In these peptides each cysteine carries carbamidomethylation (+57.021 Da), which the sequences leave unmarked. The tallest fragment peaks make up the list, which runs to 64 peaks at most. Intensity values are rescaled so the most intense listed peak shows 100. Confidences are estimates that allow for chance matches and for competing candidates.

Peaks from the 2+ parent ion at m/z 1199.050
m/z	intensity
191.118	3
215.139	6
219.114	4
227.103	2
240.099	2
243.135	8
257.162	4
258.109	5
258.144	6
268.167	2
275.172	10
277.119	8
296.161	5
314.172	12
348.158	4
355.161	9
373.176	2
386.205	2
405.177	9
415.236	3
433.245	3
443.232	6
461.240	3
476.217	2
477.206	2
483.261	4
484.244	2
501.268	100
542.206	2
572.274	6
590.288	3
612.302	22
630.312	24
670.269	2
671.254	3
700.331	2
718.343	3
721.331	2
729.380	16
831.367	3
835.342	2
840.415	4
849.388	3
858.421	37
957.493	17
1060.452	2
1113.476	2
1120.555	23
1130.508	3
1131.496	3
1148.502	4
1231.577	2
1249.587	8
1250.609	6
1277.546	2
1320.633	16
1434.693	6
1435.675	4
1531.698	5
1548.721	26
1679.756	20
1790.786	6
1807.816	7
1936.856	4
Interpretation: ELAFEQMNNAEYVEVEPEQK
Probability: 99%
Modifications: none | Calculated mass: 2396.0842 Da | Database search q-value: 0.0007 | Protein's organism: Enterobacter cloacae | Neutral mass: 2396.085 Da
Peak annotations:
* 501.268 = y4
* 858.421 = y7
* 1548.721 = y13
* 630.312 = y5
* 1120.555 = y9
* 612.302 = y5-H2O
* 1679.756 = y14
* 957.493 = y8
* 729.380 = y6
* 1320.633 = y11
* 314.172 = b3
* 275.172 = y2
* 405.177 = int(FEQ)
* 355.161 = int(PEQ)
* 1249.587 = y10
* 243.135 = b2
* 277.119 = int(FE)
* 1807.816 = y15
* 1434.693 = y12
* 572.274 = b5-H2O
* 443.232 = b4-H2O
* 1790.786 = y15-NH3
* 258.144 = y2-NH3
* 215.139 = a2
* 1531.698 = y13-NH3
* 296.161 = b3-H2O
* 258.109 = int(EQ)
* 219.114 = int(AF)
* 1148.502 = b10
* 840.415 = y7-H2O
* 257.162 = y2-H2O
* 483.261 = y4-H2O
* 1936.856 = y16
* 348.158 = int(AFE)
* 831.367 = b7-H2O
* 718.343 = b6
* 1130.508 = b10-H2O
* 849.388 = b7
* 590.288 = b5
* 191.118 = int(AF-CO)
* 433.245 = a4
* 461.240 = b4
* 476.217 = int(AFEQ)
* 227.103 = int(EP)
* 700.331 = b6-H2O
* 484.244 = y4-NH3
* 1231.577 = y10-H2O
* 1060.452 = b9-NH3
* 1277.546 = b11
* 240.099 = int(EQ-H2O)
* 386.205 = y3-H2O

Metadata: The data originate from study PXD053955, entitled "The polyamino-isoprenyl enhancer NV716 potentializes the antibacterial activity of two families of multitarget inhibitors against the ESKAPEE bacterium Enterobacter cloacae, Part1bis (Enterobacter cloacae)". The sample analysed here came from Enterobacter cloacae. The sample: strain: ATCC 23355; material: cell lysate; extract: streptavidin enrichment of click-labelled proteins. Proteins were cut into peptides with trypsin. The spectra were recorded on Q Exactive Plus. Charge deconvolution was applied to those fragments whose charge was readable.